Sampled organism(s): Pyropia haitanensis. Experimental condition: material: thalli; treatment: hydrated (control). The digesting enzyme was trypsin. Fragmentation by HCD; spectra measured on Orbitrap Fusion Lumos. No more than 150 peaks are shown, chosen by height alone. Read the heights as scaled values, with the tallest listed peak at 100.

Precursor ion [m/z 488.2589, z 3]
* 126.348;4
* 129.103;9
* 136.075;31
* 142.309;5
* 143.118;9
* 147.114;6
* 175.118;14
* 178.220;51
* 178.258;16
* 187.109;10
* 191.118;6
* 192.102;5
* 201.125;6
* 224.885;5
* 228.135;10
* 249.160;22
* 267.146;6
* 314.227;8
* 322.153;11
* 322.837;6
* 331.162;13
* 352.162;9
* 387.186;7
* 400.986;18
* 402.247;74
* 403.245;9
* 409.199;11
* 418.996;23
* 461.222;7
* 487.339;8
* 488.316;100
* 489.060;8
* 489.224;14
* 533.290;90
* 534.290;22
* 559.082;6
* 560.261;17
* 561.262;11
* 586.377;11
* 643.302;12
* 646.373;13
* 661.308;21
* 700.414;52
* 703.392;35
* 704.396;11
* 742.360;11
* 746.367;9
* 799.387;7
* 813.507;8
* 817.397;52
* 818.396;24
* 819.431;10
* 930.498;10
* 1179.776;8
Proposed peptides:
  DVHHATVGIMGLGR (confidence 0.99)
Monoisotopic mass: 1461.7511 Da | Explained intensity: 50% | Cleavages seen: 8 of 13 | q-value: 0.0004 | Order taken from the database: D1-H3, H4-A5, G11-G13
Ions assigned: 175.118 is y1; 187.109 is a2; 201.125 is int. TV; 228.135 is int. GLG; 267.146 is y5 2+; 322.153 is b6-H2O 2+; 331.162 is b6 2+; 352.162 is b3; 402.247 is y4; 409.199 is b8 2+; 533.290 is y5; 534.290 is y5 isotope; 560.261 is b5; 561.262 is b5 isotope; 643.302 is b6-H2O; 646.373 is y6; 661.308 is b6; 703.392 is y7; 704.396 is y7 isotope; 742.360 is b7-H2O; 799.387 is b8-H2O; 817.397 is b8; 818.396 is b8 isotope